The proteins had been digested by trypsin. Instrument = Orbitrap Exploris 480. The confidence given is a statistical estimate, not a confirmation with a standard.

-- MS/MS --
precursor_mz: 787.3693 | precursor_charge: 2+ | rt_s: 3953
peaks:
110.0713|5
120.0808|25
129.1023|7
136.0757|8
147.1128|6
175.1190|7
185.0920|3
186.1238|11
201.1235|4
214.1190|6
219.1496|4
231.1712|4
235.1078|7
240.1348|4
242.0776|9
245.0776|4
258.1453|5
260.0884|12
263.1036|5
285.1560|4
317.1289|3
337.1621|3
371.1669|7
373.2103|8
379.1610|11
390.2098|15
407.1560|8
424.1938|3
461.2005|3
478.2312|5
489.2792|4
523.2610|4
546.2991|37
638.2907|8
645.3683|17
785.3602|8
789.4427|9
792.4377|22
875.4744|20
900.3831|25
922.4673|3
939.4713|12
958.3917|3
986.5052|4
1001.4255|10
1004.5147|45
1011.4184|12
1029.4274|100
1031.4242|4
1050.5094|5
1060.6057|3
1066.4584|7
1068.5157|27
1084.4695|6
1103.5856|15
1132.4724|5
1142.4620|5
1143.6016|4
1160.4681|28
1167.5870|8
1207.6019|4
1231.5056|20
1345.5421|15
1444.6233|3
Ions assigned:
| m/z | ion |
|---|---|
| 175.12 | y(1)+ +R |
| 390.21 | y(4)+ +GAS |
| 489.28 | y(5)+ +V |
| 546.30 | y(6)+ +G |
| 645.37 | y(7)+ +V |
| 792.44 | y(8)+ +F |
| 939.47 | y(9)+ +M(+15.99) |
| 1068.52 | y(10)+ +E |
| 1167.59 | y(11)+ +V |
| 260.09 | b(3)+ +GSD |
| 407.16 | b(4)+ +F |
| 875.47 | y(9)-CH4SO+ |
| 1004.51 | y(10)-CH4SO+ |
| 1050.51 | y(10)-H2O+ |
| 1103.59 | y(11)-CH4SO+ |
| 242.08 | b(3)-H2O+ |
| 379.16 | a(4)+ |
| 214.12 | int GVG |
| 285.16 | int GVGA |
| 120.08 | immonium F |
First choice: GSDFVEM(+15.99)FVGVGASR 99%
Modified residues: oxidation on M7
Molecular formula: C68H104N18O23S
Calculated monoisotopic mass: 1572.7242 Da
Precursor error: -0.1 ppm
Intensity explained: 43%
Backbone bonds with an ion: 10 of 14
Stretches of unproven order: G1-D3, G12-S14